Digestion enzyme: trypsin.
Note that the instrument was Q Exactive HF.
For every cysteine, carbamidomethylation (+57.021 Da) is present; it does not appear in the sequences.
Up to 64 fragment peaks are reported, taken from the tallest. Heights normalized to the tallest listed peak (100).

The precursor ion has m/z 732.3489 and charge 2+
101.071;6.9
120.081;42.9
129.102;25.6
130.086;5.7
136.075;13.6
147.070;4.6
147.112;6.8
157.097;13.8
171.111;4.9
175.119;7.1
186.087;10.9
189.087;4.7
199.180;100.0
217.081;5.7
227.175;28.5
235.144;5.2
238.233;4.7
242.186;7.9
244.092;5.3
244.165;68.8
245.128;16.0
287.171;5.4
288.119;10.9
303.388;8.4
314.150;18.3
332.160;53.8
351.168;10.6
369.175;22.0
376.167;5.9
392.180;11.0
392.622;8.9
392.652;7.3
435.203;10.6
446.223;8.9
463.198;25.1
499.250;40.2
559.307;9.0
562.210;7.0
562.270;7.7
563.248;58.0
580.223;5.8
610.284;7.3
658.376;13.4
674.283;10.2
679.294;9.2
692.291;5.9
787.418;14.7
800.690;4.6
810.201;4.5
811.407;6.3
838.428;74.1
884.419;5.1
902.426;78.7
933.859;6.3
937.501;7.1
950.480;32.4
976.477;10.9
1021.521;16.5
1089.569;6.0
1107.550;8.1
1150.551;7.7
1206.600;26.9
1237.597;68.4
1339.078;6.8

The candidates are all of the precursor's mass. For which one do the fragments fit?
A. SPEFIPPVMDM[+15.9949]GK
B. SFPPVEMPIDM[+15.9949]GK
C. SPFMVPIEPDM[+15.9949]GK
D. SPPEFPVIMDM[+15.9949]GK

Candidate C: SPFMVPIEPDM[+15.9949]GK.

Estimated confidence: 99%
Peak identities:
- 120.081: immonium F
- 129.102: y1-H2O
- 130.086: y1-NH3
- 147.112: y1
- 157.097: a2
- 287.171: y3-CH4SO
- 314.150: b3-H2O
- 332.160: b3
- 351.168: y3
- 376.167: int(PFM)
- 435.203: a4
- 463.198: b4
- 499.250: y5-CH4SO
- 562.270: b5
- 563.248: y5
- 674.283: y6-H2O
- 692.291: y6
- 838.428: y8-CH4SO
- 884.419: y8-H2O
- 902.426: y8
- 937.501: y9-CH4SO